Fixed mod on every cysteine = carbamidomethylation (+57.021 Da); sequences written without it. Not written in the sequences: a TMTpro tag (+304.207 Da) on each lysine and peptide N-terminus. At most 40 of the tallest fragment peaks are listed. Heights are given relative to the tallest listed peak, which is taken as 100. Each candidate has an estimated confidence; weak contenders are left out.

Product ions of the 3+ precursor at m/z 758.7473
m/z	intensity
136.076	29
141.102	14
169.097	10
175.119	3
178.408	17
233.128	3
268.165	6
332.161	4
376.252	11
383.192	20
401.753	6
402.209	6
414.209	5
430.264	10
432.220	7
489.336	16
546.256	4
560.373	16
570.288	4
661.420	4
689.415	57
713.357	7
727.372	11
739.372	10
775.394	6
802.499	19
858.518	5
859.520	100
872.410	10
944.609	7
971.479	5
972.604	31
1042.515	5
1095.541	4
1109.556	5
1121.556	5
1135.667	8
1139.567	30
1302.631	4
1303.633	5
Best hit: AIAELGIYPAVDPLDST(-h2o)SR (tentative) or AIAELGIYPAVDPLDSTS(-h2o)R (doubtful) or AIAELGIYPAVDPLDS(-h2o)TSR (doubtful)
Same sequence; the site is what is uncertain.
Observed mass: 2273.220 Da
Labelled peaks for the first candidate: y1 at 175.119, y4 at 432.220, y8 at 872.410, y9 at 971.479, y10 at 1042.515, y11 at 1139.567, y11²⁺ at 570.288, y12 at 1302.631, b1 at 376.252, b2 at 489.336, b3 at 560.373, b4 at 689.415, b5 at 802.499, b6 at 859.520, b7 at 972.604, b8 at 1135.667, y4-H2O at 414.209, y7-H2O at 739.372, y11-H2O at 1121.556, a4 at 661.420, a7 at 944.609, PA-CO internal at 141.102, PA internal at 169.097, PAV internal at 268.165, YPA internal at 332.161, PAVD internal at 383.192, imm. Y at 136.076, y12 M+1 at 1303.633

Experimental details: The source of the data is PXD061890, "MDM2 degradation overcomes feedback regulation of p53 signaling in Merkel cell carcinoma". Organism: Homo sapiens. Cleavage enzyme: trypsin. Fragmentation by HCD; spectra measured on Orbitrap Fusion Lumos.